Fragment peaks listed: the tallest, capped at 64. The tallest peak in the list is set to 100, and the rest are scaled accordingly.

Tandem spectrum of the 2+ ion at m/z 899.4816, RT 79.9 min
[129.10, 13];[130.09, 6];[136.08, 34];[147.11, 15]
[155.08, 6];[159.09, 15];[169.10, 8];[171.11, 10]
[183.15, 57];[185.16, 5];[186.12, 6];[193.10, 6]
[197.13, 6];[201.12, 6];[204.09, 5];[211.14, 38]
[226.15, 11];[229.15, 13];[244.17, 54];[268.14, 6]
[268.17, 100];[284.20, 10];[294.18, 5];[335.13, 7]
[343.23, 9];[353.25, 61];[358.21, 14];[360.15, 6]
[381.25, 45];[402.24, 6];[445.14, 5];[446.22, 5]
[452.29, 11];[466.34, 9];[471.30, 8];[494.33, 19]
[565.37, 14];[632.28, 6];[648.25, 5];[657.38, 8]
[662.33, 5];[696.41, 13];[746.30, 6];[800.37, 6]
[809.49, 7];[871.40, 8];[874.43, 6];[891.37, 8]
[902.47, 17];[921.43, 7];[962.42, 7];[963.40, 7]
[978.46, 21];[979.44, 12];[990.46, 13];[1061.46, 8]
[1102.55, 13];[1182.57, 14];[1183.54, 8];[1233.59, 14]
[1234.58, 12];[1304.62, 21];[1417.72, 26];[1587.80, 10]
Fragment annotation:
  147.11 y1 +K
  244.17 y2 +P
  343.23 y3 +V
  874.43 y7
  1102.55 y9 +LD
  1233.59 y10 +M
  1304.62 y11 +A
  1417.72 y12 +I
  1587.80 y14 +GI
  211.14 b2 +PL
  268.17 b3 +G
  381.25 b4 +I
  494.33 b5 +I
  565.37 b6 +A
  696.41 b7 +M
  809.49 b8 +L
  129.10 y1-H2O
  130.09 y1-NH3
  226.15 y2-H2O
  183.15 a2
  353.25 a4
  466.34 a5
  171.11 int. LG
  197.13 int. VP
  284.20 int. LGI
Sequence: PLGIIAMLDEEC[Carbamidomethyl]IVPK
Confidence in the match: very high, 99%
Modified residues: carbamidomethylation on C12
Chemical formula: C80H136N18O24S2
Theoretical neutral mass: 1796.9416 Da
Precursor mass error: +3.9 ppm
Intensity explained: 62%
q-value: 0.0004
Observed mass: 1796.949 Da

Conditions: Cleavage enzyme: trypsin. How were the ions fragmented? By HCD.